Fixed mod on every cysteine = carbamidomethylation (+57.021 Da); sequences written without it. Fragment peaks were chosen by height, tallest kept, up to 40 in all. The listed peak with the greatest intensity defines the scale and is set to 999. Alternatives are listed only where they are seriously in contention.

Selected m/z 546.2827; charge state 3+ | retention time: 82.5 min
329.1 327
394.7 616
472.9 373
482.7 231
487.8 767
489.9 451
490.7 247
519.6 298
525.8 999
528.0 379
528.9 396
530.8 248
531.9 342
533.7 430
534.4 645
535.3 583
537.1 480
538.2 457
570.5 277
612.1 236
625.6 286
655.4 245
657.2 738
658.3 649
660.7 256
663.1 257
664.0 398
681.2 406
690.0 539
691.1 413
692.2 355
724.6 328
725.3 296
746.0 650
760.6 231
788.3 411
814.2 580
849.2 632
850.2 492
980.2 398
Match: STETMIGEMINLGLK (highly likely)
Modified residues: none | Monoisotopic mass: 1635.8212 Da | Mass error: +3.1 ppm | Bond coverage: 5 of 14 | Residues whose order the peaks leave open: S1-T2, E3-I6, G7-E8, I10-L14
Explained peaks:
mz,ion
487.8,y9^2+
657.2,y6
746.0,b14^2+
849.2,b8
394.7,y7^2+
788.3,y7
980.2,b9
724.6,y13^2+
663.1,b6
660.7,b12^2+ or y12^2+

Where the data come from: Digestion protease: trypsin. How were the ions fragmented? By CID. Low-resolution MS/MS; allow 0.5 m/z on fragment masses.